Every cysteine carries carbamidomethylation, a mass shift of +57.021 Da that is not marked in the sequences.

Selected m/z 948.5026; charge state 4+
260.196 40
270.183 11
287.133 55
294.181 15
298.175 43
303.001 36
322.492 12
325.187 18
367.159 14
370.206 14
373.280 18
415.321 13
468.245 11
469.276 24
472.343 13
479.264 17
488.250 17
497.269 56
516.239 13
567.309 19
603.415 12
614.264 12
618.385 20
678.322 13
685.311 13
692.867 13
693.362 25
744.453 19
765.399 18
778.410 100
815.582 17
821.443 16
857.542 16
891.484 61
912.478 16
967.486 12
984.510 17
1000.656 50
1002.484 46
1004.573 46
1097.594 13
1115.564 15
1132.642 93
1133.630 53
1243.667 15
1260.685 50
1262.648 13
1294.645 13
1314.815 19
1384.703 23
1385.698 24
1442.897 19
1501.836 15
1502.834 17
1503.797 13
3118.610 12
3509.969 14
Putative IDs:
* AQSPIPNLYLTGQ(+0.98)DIFTCGLVGALQGALLCSSAILK [45%]
* AQSPIPNLYLTGQDIFTCGLVGALQGALLCSSAILK via the M+1 peak [40%]
From protein: All-trans-retinol 13,14-reductase (RETSAT, Q6NUM9)
Residues: 554-589
Observed mass: 3789.981 Da
Ions assigned, taking the likeliest candidate:
260.196 40 y2
270.183 11 ?
287.133 55 b3
294.181 15 ?
298.175 43 int SPI
303.001 36 ?
322.492 12 ?
325.187 18 int IPN
367.159 14 b4-NH3
370.206 14 int GALQ
373.280 18 y3
415.321 13 ?
468.245 11 ?
469.276 24 a5
472.343 13 ?
479.264 17 b5-H2O
488.250 17 int PNLY
497.269 56 b5
516.239 13 ?
567.309 19 ?
603.415 12 ?
614.264 12 ?
618.385 20 y6
678.322 13 ?
685.311 13 ?
692.867 13 ?
693.362 25 ?
744.453 19 ?
765.399 18 ?
778.410 100 y7
815.582 17 ?
821.443 16 b8
857.542 16 ?
891.484 61 y8
912.478 16 ?
967.486 12 b9-NH3
984.510 17 b9
1000.656 50 ?
1002.484 46 ?
1004.573 46 y9
1097.594 13 b10
1115.564 15 ?
1132.642 93 y11
1133.630 53 ?
1243.667 15 y12-NH3
1260.685 50 y12
1262.648 13 ?
1294.645 13 ?
1314.815 19 ?
1384.703 23 b13
1385.698 24 b13 iso1
1442.897 19 ?
1501.836 15 y15
1502.834 17 y15 iso1
1503.797 13 ?
3118.610 12 ?
3509.969 14 ?

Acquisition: The sample under study is from Homo sapiens. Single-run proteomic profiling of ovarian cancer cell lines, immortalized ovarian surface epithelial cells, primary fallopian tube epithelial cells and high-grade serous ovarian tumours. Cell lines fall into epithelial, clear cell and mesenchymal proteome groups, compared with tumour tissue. The proteins underwent trypsin digestion. The experiment used HCD for fragmentation.